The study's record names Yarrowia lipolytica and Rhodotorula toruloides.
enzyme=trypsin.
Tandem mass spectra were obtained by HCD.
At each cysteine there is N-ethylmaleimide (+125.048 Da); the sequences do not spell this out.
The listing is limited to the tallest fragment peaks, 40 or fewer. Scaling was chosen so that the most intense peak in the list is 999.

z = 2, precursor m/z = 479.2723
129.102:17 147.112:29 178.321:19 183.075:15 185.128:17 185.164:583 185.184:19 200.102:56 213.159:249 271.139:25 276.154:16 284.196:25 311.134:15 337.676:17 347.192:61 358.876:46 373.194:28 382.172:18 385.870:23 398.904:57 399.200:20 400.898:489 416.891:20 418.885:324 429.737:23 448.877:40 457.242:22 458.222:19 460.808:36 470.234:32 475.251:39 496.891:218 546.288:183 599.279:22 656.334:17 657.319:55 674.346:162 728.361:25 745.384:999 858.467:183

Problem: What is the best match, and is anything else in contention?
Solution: VLAQAQAEK
Conf.: confident

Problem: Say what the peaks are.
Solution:
m/z 147.11: y1
m/z 276.15: y2
m/z 347.19: y3
m/z 475.25: y4
m/z 546.29: y5
m/z 674.35: y6
m/z 337.68: y6 2+
m/z 745.38: y7
m/z 373.19: y7 2+
m/z 858.47: y8
m/z 429.74: y8 2+
m/z 213.16: b2
m/z 284.20: b3
m/z 129.10: y1-H2O
m/z 457.24: y4-H2O
m/z 458.22: y4-NH3
m/z 656.33: y6-H2O
m/z 657.32: y6-NH3
m/z 728.36: y7-NH3
m/z 185.16: a2
m/z 185.13: internal LA
m/z 200.10: internal AQ
m/z 271.14: internal AQA
m/z 399.20: internal AQAQ

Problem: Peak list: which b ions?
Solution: b2 and b3.

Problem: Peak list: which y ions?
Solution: y1, y2, y3, y4, y5, y6, y7 and y8.

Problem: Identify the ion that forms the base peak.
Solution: The ion at m/z 745.384 is y7, corresponding to the last 7 residues (AQAQAEK), charge 1+.